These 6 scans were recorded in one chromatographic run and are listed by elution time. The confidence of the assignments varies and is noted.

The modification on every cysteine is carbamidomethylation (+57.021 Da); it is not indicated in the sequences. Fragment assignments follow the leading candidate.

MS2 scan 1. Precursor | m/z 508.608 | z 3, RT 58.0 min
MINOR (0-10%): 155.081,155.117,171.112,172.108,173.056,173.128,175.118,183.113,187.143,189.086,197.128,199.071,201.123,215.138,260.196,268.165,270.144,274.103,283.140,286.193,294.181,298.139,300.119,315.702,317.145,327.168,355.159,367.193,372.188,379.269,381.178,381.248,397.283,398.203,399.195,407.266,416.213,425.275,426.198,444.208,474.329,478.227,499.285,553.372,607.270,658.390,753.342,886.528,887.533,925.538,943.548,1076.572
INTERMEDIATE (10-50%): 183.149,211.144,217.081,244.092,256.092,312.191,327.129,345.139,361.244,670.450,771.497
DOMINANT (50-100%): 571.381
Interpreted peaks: y3 at 367.193, y6 at 753.342, y9 at 1076.572, b6 at 658.390, y4-H2O at 478.227, y5-NH3 at 607.270
Peptide call: YGVKPILEQQ[Deamidated]GYK
Estimated confidence: outside chance
Close rivals: YGVKPILEQ[Deamidated]QGYK - outside chance

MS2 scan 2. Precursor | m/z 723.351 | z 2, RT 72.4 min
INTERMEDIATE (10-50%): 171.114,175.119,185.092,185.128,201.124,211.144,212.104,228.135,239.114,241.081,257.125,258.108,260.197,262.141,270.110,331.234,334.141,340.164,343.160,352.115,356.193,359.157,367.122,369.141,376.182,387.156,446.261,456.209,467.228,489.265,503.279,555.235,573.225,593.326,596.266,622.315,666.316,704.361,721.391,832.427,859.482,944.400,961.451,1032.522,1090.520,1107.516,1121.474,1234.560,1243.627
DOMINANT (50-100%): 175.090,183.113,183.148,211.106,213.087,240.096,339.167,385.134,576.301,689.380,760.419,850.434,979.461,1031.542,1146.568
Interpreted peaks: y2 at 262.141, y3 at 376.182, y4 at 489.265, y5 at 576.301, y6 at 689.380, y7 at 760.419, y8 at 859.482, y10 at 1031.542, y11 at 1146.568, y12 at 1243.627, y12^2 at 622.315, y3-NH3 at 359.157, a2 at 175.090, int PDG at 270.110, int LND at 343.160, int PDGD at 385.134
Peptide call: AMPDGDVALSLNDK
Estimated confidence: secure
Close rivals: none found

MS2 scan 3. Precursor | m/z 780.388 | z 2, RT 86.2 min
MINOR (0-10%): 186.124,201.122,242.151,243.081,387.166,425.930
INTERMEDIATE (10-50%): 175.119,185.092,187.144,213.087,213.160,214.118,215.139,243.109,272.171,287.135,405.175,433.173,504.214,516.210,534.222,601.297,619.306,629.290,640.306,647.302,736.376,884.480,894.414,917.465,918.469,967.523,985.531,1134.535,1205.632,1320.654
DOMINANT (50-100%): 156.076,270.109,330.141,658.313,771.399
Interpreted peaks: y1 at 156.076, y2 at 243.109, y3 at 330.141, y6 at 601.297, y7 at 658.313, y8 at 771.399, y9 at 884.480, y10 at 985.531, y12 at 1205.632, y13 at 1320.654, y7-H2O at 640.306, y10-H2O at 967.523, int PD-CO at 185.092, int TL-CO at 187.144, int IS at 201.122, int PD at 213.087, int TL at 215.139, int PDG at 270.109, int PDGY at 433.173, int PDGYT at 534.222, int PDGYTL at 647.302
Peptide call: AAPDGYTLLGGTISSH
Estimated confidence: secure
Close rivals: none found

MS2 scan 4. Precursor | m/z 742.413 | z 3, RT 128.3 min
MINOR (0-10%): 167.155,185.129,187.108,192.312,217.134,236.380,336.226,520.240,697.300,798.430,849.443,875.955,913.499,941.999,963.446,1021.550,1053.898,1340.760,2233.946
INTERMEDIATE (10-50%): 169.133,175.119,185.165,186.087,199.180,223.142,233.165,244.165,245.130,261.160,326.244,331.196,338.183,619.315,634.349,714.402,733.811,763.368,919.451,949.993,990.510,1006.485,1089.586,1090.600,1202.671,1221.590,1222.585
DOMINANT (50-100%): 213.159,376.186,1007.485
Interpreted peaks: y2 at 244.165, y3 at 331.196, y6 at 634.349, y9 at 990.510, y10 at 1089.586, y11 at 1202.671, y15^2 at 798.430, y18^2 at 949.993, b2 at 213.159, b3 at 326.244, y17-NH3^2 at 875.955, a2 at 185.165
Peptide call: VLLMATGAQHLVEQVGVFSPK as its M+1 isotope
Estimated confidence: probable
Close rivals: none found

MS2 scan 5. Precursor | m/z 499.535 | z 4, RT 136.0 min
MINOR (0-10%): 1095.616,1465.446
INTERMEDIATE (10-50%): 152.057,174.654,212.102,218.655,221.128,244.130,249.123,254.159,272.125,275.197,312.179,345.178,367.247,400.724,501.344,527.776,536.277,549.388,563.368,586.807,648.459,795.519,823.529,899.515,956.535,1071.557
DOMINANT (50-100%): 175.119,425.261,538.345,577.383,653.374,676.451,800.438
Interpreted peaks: y1 at 175.119, y2 at 312.179, y3 at 425.261, y4 at 538.345, y5 at 653.374, y6 at 800.438, y6^2 at 400.724, y7 at 899.515, y8 at 956.535, y9 at 1071.557, y9^2 at 536.277, y10^2 at 586.807, b3 at 367.247, b5 at 577.383, b6 at 676.451, b7 at 823.529, y9-NH3^2 at 527.776, a5 at 549.388, a6 at 648.459, a7 at 795.519, int FT-CO at 221.128, int FT at 249.123, int N[Deamidated]GV at 272.125, int PRPLV at 563.368
Peptide call: LPRPLVFTN[Deamidated]GVFDILHR
Estimated confidence: probable
Close rivals: none found

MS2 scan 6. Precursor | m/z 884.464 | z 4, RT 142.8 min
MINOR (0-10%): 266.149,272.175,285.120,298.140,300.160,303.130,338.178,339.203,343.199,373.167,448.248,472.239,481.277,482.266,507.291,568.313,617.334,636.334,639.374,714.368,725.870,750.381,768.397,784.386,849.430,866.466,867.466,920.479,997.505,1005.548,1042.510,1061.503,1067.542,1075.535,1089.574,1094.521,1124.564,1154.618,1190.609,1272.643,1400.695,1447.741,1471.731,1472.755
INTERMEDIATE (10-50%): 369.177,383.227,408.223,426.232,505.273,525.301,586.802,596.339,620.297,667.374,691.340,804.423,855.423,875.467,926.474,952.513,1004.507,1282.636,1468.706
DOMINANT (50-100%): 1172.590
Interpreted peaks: y4 at 448.248, y5 at 505.273, y6 at 620.297, y7 at 691.340, y8 at 804.423, y9 at 875.467, y10 at 1004.507, y11 at 1075.535, y12 at 1172.590, y12^2 at 586.802, y13^2 at 636.334, y14 at 1400.695, y15 at 1471.731, b5 at 426.232, b6 at 525.301, b7 at 596.339, b8 at 667.374, b5-H2O at 408.223, b6-H2O at 507.291, int PAE at 298.140, int VAAP at 339.203, int SAIA at 343.199, int PAEA at 369.177, int PSVV at 383.227
Peptide call: AAPSVVAAPAAVSTGEAAVSAIATAEVPAEAIAN[Deamidated]GTATR
Estimated confidence: probable
Close rivals: none found

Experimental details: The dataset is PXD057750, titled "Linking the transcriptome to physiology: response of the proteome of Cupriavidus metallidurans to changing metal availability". Sample origin: Cupriavidus metallidurans CH34. Experimental condition: medium: Tris-buffered mineral salt medium with sodium gluconate. The proteins were cleaved with trypsin. Data were collected with HCD fragmentation on Orbitrap Exploris 480.